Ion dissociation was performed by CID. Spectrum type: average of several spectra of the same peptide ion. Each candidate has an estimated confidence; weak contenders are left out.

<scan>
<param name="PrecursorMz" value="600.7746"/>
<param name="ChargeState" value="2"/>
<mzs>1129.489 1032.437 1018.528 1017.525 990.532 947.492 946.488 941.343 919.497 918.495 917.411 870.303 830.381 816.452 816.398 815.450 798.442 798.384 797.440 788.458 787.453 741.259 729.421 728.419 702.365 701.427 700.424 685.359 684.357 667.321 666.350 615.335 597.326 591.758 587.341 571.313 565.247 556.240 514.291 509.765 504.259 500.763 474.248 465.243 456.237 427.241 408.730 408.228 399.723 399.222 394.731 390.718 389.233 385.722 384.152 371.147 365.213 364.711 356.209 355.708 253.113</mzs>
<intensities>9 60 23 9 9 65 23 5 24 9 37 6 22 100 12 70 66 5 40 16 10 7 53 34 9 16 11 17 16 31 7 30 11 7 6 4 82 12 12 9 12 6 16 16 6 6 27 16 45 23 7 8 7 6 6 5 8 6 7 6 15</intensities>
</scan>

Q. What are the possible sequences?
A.
#1 APDSYYDELK - firm, 99%

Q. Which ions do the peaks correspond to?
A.
565.25: y9(2+)
1032.44: y8
917.41: y7
667.32: y5
830.38: y6
504.26: y4
556.24: y9-H2O(2+)
1129.49: y9
741.26: int PDSYYD
591.76: parent-H2O(2+)
389.23: y3
941.34: b8
371.15: b4

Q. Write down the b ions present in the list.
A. b4 and b8.

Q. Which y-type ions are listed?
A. y3, y4, y5, y6, y7, y8 and y9.

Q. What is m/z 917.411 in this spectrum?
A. Ion y7 is the peak at m/z 917.411: the last 7 residues (SYYDELK), charge 1+.